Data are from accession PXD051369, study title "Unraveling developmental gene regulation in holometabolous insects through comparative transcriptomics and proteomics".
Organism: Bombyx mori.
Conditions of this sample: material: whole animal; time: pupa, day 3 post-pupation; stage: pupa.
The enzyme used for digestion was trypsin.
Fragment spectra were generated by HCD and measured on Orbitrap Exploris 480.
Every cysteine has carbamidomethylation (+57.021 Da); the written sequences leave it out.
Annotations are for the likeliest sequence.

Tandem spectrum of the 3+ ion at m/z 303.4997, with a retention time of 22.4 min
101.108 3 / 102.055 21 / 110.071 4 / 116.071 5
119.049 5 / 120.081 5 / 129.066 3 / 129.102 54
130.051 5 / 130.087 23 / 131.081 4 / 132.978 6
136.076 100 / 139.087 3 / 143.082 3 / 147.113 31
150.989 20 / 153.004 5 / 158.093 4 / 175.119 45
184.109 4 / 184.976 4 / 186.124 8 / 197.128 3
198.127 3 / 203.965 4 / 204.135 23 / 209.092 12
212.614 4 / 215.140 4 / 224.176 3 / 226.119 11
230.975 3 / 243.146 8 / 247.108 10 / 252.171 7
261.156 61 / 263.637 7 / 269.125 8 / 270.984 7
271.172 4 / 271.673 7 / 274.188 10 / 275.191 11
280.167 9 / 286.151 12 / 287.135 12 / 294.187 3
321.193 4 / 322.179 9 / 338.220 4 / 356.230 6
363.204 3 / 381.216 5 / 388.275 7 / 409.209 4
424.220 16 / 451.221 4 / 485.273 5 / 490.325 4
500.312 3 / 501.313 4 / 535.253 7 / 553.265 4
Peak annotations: 147.113: y1, 204.135: y2, 261.156: y3, 131.081: y3++, 424.220: y4, 212.614: y4++, 553.265: y5, 243.146: b2, 356.230: b3, 485.273: b4, 129.102: y1-H2O, 130.087: y1-NH3, 186.124: y2-H2O, 535.253: y5-H2O, 226.119: b2-NH3, 338.220: b3-H2O, 101.108: imm K, 102.055: imm E, 136.076: imm Y
Candidates, best first: {"NKLEYGGK": "99%"}
PTMs: none
Formula: C40H65N11O13
Monoisotopic mass: 907.4763 Da
Precursor error: +1.0 ppm
Intensity explained: 56%
Bonds covered: 6 of 7
Precursor neutral mass: 907.477 Da
Order not shown by the fragments: N1-K2